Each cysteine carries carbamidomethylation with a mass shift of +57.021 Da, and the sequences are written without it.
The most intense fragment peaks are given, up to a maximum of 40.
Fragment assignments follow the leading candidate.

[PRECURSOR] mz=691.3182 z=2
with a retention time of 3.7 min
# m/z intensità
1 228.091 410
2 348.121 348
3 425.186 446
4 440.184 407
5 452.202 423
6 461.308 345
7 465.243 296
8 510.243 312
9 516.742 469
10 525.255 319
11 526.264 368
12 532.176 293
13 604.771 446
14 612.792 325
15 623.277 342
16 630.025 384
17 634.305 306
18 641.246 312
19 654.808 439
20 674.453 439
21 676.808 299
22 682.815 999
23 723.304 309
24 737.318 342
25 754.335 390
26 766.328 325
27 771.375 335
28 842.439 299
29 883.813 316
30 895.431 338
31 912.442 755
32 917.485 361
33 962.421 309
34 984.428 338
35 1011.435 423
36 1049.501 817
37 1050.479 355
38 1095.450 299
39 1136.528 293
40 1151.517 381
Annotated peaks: 228.091 is b3-H2O, 516.742 is y9-NH3++, 525.255 is y9++, 737.318 is b8-NH3, 754.335 is b8, 912.442 is y8, 1011.435 is b10, 1049.501 is y9, 1136.528 is y10
Interpretation: ASSSHGNIQESHK, probability 90%
PTMs: none; Chemical formula: C55H88N20O22; Monoisotopic mass: 1380.6382 Da; Error: -11.8 ppm; Intensity explained: 27%; Bond coverage: 5 of 12; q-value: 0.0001; Measured neutral mass: 1380.622 Da

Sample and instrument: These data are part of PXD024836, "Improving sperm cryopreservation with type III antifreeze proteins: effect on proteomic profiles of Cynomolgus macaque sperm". Recorded for this sample: organism: Macaca fascicularis; material: sperm. Digestion: trypsin. Mass spectrometer: timsTOF Pro.